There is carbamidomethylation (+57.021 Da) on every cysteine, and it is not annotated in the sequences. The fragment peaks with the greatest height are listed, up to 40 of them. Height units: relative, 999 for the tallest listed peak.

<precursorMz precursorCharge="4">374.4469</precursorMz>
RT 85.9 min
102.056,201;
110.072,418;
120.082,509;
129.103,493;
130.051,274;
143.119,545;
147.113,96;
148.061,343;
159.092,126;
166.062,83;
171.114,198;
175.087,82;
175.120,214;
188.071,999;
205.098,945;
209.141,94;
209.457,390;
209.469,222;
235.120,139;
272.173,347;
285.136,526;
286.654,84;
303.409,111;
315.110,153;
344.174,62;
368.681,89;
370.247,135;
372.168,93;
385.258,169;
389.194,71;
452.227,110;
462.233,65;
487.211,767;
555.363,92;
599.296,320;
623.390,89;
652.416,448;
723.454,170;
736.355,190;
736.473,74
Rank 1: NPHVPTIHFNYR (confidence 0.90)
Formula: C69H99N21O17; Source protein: Oxygen-dependent coproporphyrinogen-III oxidase (Coprox, Q9V3D2); Measured neutral mass: 1493.758 Da; Order not shown by the fragments: N1-H3, V4-I7, N10-Y11
Peak assignments:
110.072 H immonium
120.082 F immonium
175.087 b3 2+
175.120 y1
368.681 y5 2+
452.227 y3
599.296 y4
736.355 y5

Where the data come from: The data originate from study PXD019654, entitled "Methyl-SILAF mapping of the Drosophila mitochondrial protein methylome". Organism of origin: Drosophila melanogaster. The protease here was trypsin. Frag. method: HCD.